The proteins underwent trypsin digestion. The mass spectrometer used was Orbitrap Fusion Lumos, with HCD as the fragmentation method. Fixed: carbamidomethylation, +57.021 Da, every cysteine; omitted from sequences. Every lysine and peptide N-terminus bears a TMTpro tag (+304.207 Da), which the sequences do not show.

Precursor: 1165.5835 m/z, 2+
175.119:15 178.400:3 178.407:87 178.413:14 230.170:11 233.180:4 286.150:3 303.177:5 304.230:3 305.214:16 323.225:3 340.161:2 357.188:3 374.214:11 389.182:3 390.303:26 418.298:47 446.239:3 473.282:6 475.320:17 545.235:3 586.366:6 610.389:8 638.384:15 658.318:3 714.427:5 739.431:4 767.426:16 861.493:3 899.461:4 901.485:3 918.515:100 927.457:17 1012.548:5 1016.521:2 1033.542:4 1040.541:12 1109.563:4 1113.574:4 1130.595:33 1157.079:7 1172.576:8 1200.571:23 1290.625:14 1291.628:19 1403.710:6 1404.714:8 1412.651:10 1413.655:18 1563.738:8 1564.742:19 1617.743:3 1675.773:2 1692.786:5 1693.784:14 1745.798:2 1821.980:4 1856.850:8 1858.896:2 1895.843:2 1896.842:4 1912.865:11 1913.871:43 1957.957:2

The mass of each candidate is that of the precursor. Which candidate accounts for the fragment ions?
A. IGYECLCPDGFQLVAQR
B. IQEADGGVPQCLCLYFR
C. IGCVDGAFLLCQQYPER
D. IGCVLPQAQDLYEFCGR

It's A: IGYECLCPDGFQLVAQR. b and y ions matched in the spectrum: 23 for A, 3 for B, 4 for C and 4 for D.

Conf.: very high
Peaks accounted for:
y1 175.119
y2-NH3 286.150
y2 303.177
whole tag 305.214
y3-NH3 357.188
y3 374.214
a1 390.303
b1 418.298
GFQL internal 446.239
y4 473.282
b2 475.320
PDGFQ internal 545.235
y5 586.366
a3 610.389
b3 638.384
PDGFQL internal 658.318
y6 714.427
a4 739.431
b4 767.426
y7 861.493
a5 899.461
y8-NH3 901.485
y8 918.515
b5 927.457
a6 1012.548
y9-NH3 1016.521
y9 1033.542
b6 1040.541
y10-NH3 1113.574
y10 1130.595
precursor-NH3++ 1157.079
a7 1172.576
b7 1200.571
y11 1290.625
y11 M+1 1291.628
y12 1403.710
y12 M+1 1404.714
b9 1412.651
y13 1563.738
y14 1692.786
y16-NH3 1895.843
y16-NH3 M+1 1896.842
y16 1912.865